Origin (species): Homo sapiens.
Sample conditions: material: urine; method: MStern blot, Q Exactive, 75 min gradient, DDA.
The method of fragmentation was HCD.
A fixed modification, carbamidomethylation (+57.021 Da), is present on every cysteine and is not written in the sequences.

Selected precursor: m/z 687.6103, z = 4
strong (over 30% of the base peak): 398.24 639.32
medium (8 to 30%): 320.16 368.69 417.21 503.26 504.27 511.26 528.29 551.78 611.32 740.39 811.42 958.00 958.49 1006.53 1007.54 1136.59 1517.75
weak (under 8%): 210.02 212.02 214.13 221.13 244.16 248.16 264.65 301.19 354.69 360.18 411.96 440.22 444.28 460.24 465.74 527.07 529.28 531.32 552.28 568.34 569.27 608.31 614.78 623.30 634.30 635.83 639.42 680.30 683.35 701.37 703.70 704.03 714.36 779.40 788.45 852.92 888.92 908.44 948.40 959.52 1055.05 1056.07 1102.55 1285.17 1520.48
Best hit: GRPEAQPPPLSSEHKEPVAGDAVPGPK (very strong)
Modified residues: none | Chemical formula: C120H191N35O39 | Calculated monoisotopic mass: 2746.4038 Da | Precursor error: +3.0 ppm | Bonds covered: 17 of 26 | Source protein: Neurosecretory protein VGF (VGF, O15240) | Protein's organism: Homo sapiens | Precursor neutral mass: 2746.412 Da | Residues the ladder does not order: G1-R2, P3-E4, S11-E13, H14-K15, P17-V18, G20-D21, A22-V23, P26-K27
Explained peaks: 639.32: b6; 398.24: y4; 1007.54: y11; 1006.53: y20²⁺; 611.32: a6; 958.00: y19²⁺; 511.26: b5; 320.16: b6²⁺; 740.39: y8; 368.69: b7²⁺; 811.42: y9; 504.27: y11²⁺; 1136.59: y12; 417.21: b8²⁺; 244.16: y2; 440.22: b4; 360.18: b7-NH3²⁺; 852.92: y17²⁺; 568.34: y6; 1055.05: y21²⁺; 703.70: y21³⁺; 301.19: y3; 214.13: b2; 701.37: y14²⁺; 683.35: prec-NH3⁴⁺; 465.74: b9²⁺